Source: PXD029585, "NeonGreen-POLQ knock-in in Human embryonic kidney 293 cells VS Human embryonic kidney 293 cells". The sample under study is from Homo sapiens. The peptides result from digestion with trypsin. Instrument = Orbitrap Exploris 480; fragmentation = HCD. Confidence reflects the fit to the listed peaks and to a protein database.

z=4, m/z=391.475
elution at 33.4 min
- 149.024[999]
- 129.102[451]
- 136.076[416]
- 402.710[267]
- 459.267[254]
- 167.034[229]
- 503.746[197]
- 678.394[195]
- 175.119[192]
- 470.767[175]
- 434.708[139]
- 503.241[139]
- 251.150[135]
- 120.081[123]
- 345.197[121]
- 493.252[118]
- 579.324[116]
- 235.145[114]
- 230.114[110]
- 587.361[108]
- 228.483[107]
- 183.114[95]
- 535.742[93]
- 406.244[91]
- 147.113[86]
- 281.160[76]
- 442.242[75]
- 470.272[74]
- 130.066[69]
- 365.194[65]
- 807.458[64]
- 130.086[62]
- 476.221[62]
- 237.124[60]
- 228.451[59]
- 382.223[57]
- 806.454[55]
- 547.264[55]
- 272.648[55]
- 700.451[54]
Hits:
#1 LHNQLQELKGNIR: confident, 99%
Modified residues: none
Matched intensity: 23%
Species: Homo sapiens
Precursor neutral mass: 1561.871 Da
Residues whose order the peaks leave open: L1-H2, L5-E7, G10-I12
Annotated peaks:
175.119 y1
459.267 y4
587.361 y5
700.451 y6
251.150 b2
365.194 b3
493.252 b4
442.242 y4-NH3
406.244 y7-H2O 2+
470.272 y8-H2O 2+
470.767 y8-NH3 2+
476.221 b4-NH3